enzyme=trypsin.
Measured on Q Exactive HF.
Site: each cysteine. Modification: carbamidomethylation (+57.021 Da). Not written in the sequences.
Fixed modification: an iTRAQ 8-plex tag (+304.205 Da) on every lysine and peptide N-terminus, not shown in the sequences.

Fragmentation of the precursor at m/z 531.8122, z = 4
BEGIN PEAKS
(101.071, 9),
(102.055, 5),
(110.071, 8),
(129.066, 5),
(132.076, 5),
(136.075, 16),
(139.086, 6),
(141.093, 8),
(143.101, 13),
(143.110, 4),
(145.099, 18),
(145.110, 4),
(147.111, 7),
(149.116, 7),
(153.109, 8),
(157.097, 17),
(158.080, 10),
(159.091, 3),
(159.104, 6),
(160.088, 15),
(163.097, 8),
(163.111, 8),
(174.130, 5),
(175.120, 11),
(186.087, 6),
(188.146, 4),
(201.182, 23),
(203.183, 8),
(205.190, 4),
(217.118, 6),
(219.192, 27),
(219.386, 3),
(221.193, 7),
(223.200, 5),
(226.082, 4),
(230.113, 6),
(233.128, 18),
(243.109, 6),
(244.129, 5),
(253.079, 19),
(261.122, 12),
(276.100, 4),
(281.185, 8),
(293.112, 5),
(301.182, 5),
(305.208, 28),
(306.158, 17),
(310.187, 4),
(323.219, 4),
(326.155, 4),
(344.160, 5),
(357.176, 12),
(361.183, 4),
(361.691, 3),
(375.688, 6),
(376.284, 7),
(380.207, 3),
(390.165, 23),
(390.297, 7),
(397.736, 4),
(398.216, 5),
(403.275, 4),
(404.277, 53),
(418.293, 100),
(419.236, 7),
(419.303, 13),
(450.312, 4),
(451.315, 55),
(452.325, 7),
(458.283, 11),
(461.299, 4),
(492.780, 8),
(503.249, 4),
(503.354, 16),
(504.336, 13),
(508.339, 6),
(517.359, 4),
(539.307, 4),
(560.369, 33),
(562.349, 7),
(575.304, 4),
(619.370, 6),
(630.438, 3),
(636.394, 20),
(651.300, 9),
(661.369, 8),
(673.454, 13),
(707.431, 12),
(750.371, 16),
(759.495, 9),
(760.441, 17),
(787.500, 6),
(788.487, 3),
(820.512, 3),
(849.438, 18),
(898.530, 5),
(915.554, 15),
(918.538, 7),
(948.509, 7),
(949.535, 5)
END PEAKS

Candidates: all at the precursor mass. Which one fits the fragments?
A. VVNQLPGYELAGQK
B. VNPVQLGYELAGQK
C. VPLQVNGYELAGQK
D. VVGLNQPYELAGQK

D, which is VVGLNQPYELAGQK. Ion types: b and y; matched: 6 for A, 5 for B, 5 for C and 10 for D.

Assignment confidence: confident, 99%
Fragment ions: y1 +K = 451.32 | y3 +GQ = 636.39 | y4 +A = 707.43 | y5 +L = 820.51 | b1 +V = 404.28 | b2 +V = 503.35 | b3 +G = 560.37 | b4 +L = 673.45 | b5 +N = 787.50 | b6 +Q = 915.55 | y2-NH3 = 562.35 | y3-NH3 = 619.37 | y3-NH3²⁺ = 310.19 | b6-NH3 = 898.53 | a1 = 376.28 | a5 = 759.50 | int PYE = 390.17 | int PYEL = 503.25 | imm. Q = 101.07 | imm. E = 102.06 | imm. Y = 136.08 | intact tag = 305.21